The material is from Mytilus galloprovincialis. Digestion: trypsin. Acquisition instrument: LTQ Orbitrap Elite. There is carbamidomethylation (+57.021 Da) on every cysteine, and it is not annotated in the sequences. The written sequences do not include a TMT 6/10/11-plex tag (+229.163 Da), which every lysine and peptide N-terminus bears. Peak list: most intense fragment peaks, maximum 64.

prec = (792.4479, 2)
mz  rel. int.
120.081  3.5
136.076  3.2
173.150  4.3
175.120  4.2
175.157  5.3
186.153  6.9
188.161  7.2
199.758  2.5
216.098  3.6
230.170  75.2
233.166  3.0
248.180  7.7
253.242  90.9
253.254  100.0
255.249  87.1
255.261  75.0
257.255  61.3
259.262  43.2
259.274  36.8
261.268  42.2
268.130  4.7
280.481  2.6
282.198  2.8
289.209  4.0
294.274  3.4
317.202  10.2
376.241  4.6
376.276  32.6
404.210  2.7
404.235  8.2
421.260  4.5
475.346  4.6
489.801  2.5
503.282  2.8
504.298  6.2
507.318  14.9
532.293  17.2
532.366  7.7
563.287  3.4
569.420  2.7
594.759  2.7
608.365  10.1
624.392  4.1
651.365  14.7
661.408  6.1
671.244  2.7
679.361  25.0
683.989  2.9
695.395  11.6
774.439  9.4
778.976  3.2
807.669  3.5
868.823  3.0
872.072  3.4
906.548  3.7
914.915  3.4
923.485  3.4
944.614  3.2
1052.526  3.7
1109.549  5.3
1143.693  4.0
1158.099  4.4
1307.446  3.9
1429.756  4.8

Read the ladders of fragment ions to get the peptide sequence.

The precursor is at m/z 792.4479, its charge is 2+, and its neutral mass is 1582.881 Da.

Take water plus a proton (19.018) as the start and read the y series from the C-terminus:
y1 376.276: +357.258 = K(+229.16)
y2 475.346: +99.070 = V
y3 532.366: +57.020 = G
y4 661.408: +129.042 = E
Last y ion to MH+: 922.48 = an unresolved gap

With a proton (1.007) as the starting point, the b ladder from the N-terminus reads:
b1 317.202: +316.195 = S with the terminal +229.16
b2 404.235: +87.033 = S
b3 532.293: +128.058 = Q
b4 679.361: +147.068 = F
b6 923.485: +244.124 = a gap, perhaps F + P, or L/I + M
b7 1052.526: +129.041 = E
b8 1109.549: +57.023 = G
Last b -> MH+ - H2O (whole peptide): 456.33 = a gap, perhaps K(+229.16) + V

Sequence with mass gaps: SSQF(244.124 Da)EGVK.

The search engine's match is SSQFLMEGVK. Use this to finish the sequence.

244.124 Da is LM, whose residues add up to 244.125.
The peptide's calculated mass is 1582.879 Da.

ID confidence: 0.99
Explained peaks: 376.28 (y1), 475.35 (y2), 532.37 (y3), 661.41 (y4), 317.20 (b1), 404.24 (b2), 532.29 (b3), 679.36 (b4), 923.49 (b6), 1052.53 (b7), 1109.55 (b8), 774.44 (b5-H2O), 289.21 (a1), 376.24 (a2), 504.30 (a3), 651.37 (a4), 120.08 (immonium F), 230.17 (intact tag)